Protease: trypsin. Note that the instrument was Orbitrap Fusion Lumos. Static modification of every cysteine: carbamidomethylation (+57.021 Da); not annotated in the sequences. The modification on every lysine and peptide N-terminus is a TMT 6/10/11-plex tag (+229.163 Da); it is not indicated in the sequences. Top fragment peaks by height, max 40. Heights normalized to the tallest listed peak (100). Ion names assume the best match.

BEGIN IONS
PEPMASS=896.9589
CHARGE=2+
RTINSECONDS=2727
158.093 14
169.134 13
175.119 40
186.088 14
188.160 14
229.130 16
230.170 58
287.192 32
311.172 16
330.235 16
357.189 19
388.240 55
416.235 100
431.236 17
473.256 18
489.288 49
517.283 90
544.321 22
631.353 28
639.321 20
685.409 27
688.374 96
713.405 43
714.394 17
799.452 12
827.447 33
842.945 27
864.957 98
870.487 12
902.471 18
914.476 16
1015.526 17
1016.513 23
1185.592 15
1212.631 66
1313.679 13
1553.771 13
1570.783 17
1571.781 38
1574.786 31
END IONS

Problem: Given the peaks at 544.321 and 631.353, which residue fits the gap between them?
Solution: Observed 87.032, residue mass 87.032, matched to serine (S).

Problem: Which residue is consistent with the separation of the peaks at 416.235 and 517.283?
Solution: Between the peaks lies a gap of 101.048, matching threonine (T), for which the residue mass is 101.048.

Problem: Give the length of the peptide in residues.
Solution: Residues: 15.

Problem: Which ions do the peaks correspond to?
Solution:
175.119  y1
431.236  y4
544.321  y5
631.353  y6
287.192  b1
416.235  b2
517.283  b3
713.405  b5
827.447  b6
914.476  b7
1015.526  b8
158.093  y1-NH3
229.130  y2-NH3
357.189  y3-NH3
714.394  y7-CH4SO
902.471  y9-CH4SO
1016.513  y10-CH4SO
1212.631  y12-CH4SO
1313.679  y13-CH4SO
1185.592  b10-CH4SO
388.240  a2
489.288  a3
685.409  a5
799.452  a6
864.957  precursor-CH4SO^2+
186.088  internal-GQ
311.172  internal-PVN
230.170  tag ion

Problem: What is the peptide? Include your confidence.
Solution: {"GETPVNSTM(+15.99)SIGQAR": 0.99}

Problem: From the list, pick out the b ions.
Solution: b1, b2, b3, b5, b6, b7 and b8.